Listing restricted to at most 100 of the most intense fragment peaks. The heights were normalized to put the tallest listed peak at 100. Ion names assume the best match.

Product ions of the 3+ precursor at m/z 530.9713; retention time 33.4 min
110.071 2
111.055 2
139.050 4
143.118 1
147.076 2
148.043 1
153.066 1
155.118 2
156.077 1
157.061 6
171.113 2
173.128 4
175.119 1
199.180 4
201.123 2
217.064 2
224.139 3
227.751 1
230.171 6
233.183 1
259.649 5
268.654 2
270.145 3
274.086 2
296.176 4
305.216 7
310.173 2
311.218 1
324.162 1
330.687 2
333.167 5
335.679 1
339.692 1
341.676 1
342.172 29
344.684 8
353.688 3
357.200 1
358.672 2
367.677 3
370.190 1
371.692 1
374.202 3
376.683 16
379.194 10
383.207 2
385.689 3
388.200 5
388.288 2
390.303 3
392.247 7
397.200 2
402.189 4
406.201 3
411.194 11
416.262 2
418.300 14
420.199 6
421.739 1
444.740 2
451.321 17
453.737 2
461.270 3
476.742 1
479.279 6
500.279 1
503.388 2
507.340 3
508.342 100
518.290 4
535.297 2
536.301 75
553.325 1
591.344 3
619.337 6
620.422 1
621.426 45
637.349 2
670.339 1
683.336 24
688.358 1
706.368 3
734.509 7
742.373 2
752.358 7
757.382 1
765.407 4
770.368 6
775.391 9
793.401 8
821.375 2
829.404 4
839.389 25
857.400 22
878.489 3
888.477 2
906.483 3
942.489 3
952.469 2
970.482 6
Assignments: {"y1 +K(tmtpro)": 451.321, "y2 +G": 508.342, "y3 +L": 621.426, "y3 2+": 311.218, "y4 +L": 734.509, "b1 +(tmtpro)-S": 392.247, "b2 +S": 479.279, "b3 +G": 536.301, "b4 +M(ox)": 683.336, "b5 +S": 770.368, "b6 +S": 857.400, "b7 +L": 970.482, "b2-H2O": 461.270, "b3-H2O": 518.290, "b4-CH4SO": 619.337, "b5-CH4SO": 706.368, "b5-H2O": 752.358, "b6-CH4SO": 793.401, "b6-H2O": 839.389, "b7-CH4SO": 906.483, "b7-H2O": 952.469, "a5": 742.373, "a6": 829.404, "a7": 942.489, "int(LG-CO)": 143.118, "int(LG)": 171.113, "int(SL-CO)": 173.128, "int(SL)": 201.123, "intact tag": 305.216}
Leading candidate: (tmtpro)-SSGM(ox)SSLLGK(tmtpro)
Probability: 99%
Alternative assignments: n/a
Mods: a TMTpro tag on the N-terminus, oxidation on M4 and a TMTpro tag on K10 | Molecular formula: C55[13C]14H121N13[15N]4O22S | Matched intensity: 62% | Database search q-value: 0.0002 | Protein match: Craniofacial development protein 1 (CFDP1, Q9UEE9) | Position in protein: 221-230 | Organism: Homo sapiens | Observed mass: 1589.892 Da | Residues the ladder does not order: none

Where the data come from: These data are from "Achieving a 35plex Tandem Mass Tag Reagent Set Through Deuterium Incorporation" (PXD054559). Sample: Homo sapiens. Recorded for this sample: material: cells. The protease here was trypsin. Ion dissociation was performed by HCD.